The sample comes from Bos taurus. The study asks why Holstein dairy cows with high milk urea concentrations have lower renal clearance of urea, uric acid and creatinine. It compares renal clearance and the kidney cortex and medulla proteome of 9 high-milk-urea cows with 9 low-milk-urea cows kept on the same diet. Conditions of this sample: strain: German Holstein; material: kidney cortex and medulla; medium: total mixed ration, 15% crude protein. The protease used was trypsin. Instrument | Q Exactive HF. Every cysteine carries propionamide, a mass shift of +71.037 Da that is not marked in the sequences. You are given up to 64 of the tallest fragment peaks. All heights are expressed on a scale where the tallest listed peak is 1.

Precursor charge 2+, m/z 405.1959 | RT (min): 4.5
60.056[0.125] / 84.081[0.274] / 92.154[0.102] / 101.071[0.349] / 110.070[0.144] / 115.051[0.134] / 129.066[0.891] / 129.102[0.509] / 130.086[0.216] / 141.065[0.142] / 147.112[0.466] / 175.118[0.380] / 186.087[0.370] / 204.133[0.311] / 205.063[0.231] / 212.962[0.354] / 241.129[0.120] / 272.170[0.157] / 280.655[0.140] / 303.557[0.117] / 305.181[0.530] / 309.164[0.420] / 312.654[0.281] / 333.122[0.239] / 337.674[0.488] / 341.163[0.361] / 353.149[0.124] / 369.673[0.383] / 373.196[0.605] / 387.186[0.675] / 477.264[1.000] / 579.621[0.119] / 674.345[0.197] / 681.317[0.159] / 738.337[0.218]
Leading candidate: AGGM[Oxidation]ATTGK
Estimated confidence: very high
Modified residues: oxidation on M4
Elemental formula: C31H56N10O13S
Error: +2.9 ppm
Explained intensity: 77%
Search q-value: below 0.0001
Neutral mass: 808.377 Da
Fragment annotation:
60.056[0.125] "n/a" / 84.081[0.274] "Imm-K-NH3" / 92.154[0.102] "n/a" / 101.071[0.349] "a2" / 110.070[0.144] "n/a" / 115.051[0.134] "int. GG" / 129.066[0.891] "b2" / 129.102[0.509] "y1-H2O" / 130.086[0.216] "y1-NH3" / 141.065[0.142] "n/a" / 147.112[0.466] "y1" / 175.118[0.380] "n/a" / 186.087[0.370] "b3" / 204.133[0.311] "y2" / 205.063[0.231] "int. GM[Oxidation]" / 212.962[0.354] "n/a" / 241.129[0.120] "n/a" / 272.170[0.157] "n/a" / 280.655[0.140] "y6-CH4SO²⁺" / 303.557[0.117] "n/a" / 305.181[0.530] "y3" / 309.164[0.420] "y7-CH4SO²⁺" / 312.654[0.281] "y6²⁺" / 333.122[0.239] "b4" / 337.674[0.488] "y8-CH4SO²⁺" / 341.163[0.361] "y7²⁺" / 353.149[0.124] "n/a" / 369.673[0.383] "y8²⁺" / 373.196[0.605] "parent-CH4SO²⁺" / 387.186[0.675] "n/a" / 477.264[1.000] "y5" / 579.621[0.119] "n/a" / 674.345[0.197] "y8-CH4SO" / 681.317[0.159] "y7" / 738.337[0.218] "y8"